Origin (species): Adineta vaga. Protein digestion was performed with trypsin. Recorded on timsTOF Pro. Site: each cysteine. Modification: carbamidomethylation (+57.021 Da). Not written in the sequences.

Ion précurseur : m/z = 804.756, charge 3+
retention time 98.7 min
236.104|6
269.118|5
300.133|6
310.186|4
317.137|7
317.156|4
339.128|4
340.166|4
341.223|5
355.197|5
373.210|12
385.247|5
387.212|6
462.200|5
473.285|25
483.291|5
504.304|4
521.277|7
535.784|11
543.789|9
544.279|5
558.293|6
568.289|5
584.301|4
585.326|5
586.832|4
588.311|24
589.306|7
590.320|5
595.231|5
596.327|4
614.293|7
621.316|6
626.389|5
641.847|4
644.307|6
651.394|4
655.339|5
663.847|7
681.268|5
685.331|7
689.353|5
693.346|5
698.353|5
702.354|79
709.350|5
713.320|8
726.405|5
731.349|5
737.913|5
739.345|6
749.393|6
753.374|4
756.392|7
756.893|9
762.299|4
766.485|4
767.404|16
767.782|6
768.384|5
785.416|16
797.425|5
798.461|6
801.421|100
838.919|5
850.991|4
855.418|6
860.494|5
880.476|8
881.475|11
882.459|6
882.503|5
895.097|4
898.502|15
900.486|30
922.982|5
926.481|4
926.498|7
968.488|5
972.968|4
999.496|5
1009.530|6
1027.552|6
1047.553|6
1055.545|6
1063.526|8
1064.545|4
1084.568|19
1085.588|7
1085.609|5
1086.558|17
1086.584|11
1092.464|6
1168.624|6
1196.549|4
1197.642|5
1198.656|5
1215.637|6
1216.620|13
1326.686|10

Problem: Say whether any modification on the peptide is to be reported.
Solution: No reportable modification.

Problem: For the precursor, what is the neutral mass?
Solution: From (m/z − 1.00728) × 3 we get 2411.246 Da.

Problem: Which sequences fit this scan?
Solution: SALTGQNLLEGIDWLVNDVAQR
Estimated probability: 99%
Other candidates: none

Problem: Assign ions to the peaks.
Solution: 473.285 -> y(4); 588.311 -> y(5); 702.354 -> y(6); 801.421 -> y(7); 373.210 -> b(4); 558.293 -> b(6); 785.416 -> b(8); 898.502 -> b(9); 1027.552 -> b(10); 1084.568 -> b(11); 1197.642 -> b(12); 685.331 -> y(6)-NH3; 355.197 -> b(4)-H2O; 767.404 -> b(8)-H2O; 768.384 -> b(8)-NH3; 881.475 -> b(9)-NH3; 1009.530 -> b(10)-H2O; 300.133 -> internal GQN

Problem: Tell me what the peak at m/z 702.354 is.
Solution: m/z 702.354 is y(6): the last 6 residues (NDVAQR), charge 1+.